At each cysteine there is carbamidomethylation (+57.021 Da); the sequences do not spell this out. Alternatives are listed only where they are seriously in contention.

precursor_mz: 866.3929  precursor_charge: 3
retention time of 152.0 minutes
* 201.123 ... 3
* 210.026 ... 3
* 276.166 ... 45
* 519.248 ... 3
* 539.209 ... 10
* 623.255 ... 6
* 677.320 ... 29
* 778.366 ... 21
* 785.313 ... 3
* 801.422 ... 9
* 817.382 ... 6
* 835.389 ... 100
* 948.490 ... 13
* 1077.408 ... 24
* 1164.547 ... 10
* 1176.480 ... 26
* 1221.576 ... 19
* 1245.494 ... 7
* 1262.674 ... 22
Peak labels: y2 +TR (276.166), y5 +AGD (519.248), y7 +GT (677.320), y8 +T (778.366), y9 +G (835.389), y12 +DTI (1164.547), y13 +G (1221.576), b7 (785.313), b9 +YE (1077.408), b9²⁺ (539.209), b10 +V (1176.480), y9-H2O (817.382), b11-H2O (1245.494), b11-H2O²⁺ (623.255), int SL (201.123)
Best hit: ALHDMGCYEVSLGDTIGTGTAGDTR, 0.90
Modified residues: only the fixed ones | Chemical formula: C106H169N31O41S2 | Cleavages seen: 10 of 24 | Protein match: hydroxymethylglutaryl-CoA lyase (mvaB, Q88H25) | Measured neutral mass: 2596.157 Da | Order taken from the database: A1-C7, Y8-E9, S11-L12, D14-I16, G19-T20, A21-D23, T24-R25

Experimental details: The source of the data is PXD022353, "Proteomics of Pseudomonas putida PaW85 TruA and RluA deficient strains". The sample analysed here came from Pseudomonas putida KT2440. The sample: strain: PaW85 (KT2440 isogenic); material: whole cells; genotype: truA deletion; medium: M9 glucose + casamino acids; time: mid-log phase. Proteolytic enzyme: trypsin. Recorded on LTQ Orbitrap XL.